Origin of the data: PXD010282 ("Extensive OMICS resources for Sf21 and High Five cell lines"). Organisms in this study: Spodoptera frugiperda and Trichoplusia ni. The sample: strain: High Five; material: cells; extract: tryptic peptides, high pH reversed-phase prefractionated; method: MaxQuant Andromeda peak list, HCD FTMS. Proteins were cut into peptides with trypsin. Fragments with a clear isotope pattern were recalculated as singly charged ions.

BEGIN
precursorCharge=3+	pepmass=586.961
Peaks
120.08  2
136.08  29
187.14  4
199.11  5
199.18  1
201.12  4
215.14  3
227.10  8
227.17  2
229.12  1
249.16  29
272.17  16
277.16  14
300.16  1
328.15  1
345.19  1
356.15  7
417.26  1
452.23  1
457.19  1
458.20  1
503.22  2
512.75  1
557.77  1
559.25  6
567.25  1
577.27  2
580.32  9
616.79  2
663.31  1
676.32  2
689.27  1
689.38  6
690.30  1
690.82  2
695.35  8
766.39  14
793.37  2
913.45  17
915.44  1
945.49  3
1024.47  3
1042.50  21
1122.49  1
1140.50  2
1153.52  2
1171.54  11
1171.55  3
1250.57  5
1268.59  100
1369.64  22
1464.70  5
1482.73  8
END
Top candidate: YLLTPEEFADYNRK (0.99)
Mods: none; Formula: C81H119N19O25; Calculated mass: 1757.8625 Da; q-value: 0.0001; Stretches of unproven order: Y1-L2, N12-K14
Ion assignments: imm(F) = 120.08 | imm(Y) = 136.08 | internal-LT-CO = 187.14 | internal-TP = 199.11 | internal-LL-CO = 199.18 | internal-LT = 215.14 | internal-PE = 227.10 | internal-LL = 227.17 | a2 = 249.16 | b2 = 277.16 | internal-TPE = 328.15 | internal-PEE = 356.15 | y3 = 417.26 | internal-TPEE = 457.19 | internal-PEEF = 503.22 | y8-H2O++ = 512.75 | y9-H2O++ = 577.27 | y4 = 580.32 | y11-H2O++ = 676.32 | internal-PEEFAD = 689.27 | y5 = 695.35 | y6 = 766.39 | y7 = 913.45 | y8 = 1042.50 | y9-H2O = 1153.52 | y9 = 1171.54 | y10-H2O = 1250.57 | y10 = 1268.59 | y11 = 1369.64 | y12-H2O = 1464.70 | y12 = 1482.73